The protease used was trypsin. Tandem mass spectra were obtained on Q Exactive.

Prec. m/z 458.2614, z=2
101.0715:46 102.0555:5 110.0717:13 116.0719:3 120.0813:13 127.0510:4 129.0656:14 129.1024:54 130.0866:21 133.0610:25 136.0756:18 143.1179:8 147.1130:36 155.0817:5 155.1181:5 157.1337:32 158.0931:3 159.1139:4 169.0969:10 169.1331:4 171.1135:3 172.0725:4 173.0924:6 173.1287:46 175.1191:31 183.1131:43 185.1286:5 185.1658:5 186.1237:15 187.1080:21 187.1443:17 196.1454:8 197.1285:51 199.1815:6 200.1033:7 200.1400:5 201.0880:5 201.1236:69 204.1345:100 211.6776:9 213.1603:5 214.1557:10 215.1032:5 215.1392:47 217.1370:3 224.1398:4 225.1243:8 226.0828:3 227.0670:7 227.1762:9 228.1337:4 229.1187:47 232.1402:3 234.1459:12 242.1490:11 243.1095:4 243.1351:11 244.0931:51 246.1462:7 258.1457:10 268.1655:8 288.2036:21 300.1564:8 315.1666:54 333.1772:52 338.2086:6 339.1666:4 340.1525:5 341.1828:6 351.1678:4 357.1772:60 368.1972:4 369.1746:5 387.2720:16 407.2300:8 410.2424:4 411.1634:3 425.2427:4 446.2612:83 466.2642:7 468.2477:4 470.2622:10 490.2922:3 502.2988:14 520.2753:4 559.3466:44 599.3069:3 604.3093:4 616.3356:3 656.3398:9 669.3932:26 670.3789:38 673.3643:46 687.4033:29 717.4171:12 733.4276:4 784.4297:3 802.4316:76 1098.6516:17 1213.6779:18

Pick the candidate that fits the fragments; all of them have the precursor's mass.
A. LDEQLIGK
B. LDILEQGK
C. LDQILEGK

Option C, LDQILEGK. Count of matched b and y ions: 6 for A, 5 for B and 10 for C.

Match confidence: secure
Annotated peaks: imm. Q 101.0715, imm. E 102.0555, y1-H2O 129.1024, y1-NH3 130.0866, y1 147.1130, y2-H2O 186.1237, y2-NH3 187.1080, internal-IL-CO 199.1815, a2 201.1236, y2 204.1345, internal-QI-CO 214.1557, internal-LE-CO 215.1392, internal-LE-H2O 225.1243, internal-IL 227.1762, b2 229.1187, internal-QI 242.1490, internal-LE 243.1351, internal-DQ 244.0931, internal-LEG 300.1564, y3-H2O 315.1666, y3 333.1772, b3-H2O 339.1666, b3-NH3 340.1525, b3 357.1772, y4 446.2612, b4 470.2622, y5 559.3466, y6-H2O 669.3932, y6-NH3 670.3789, y6 687.4033, y7 802.4316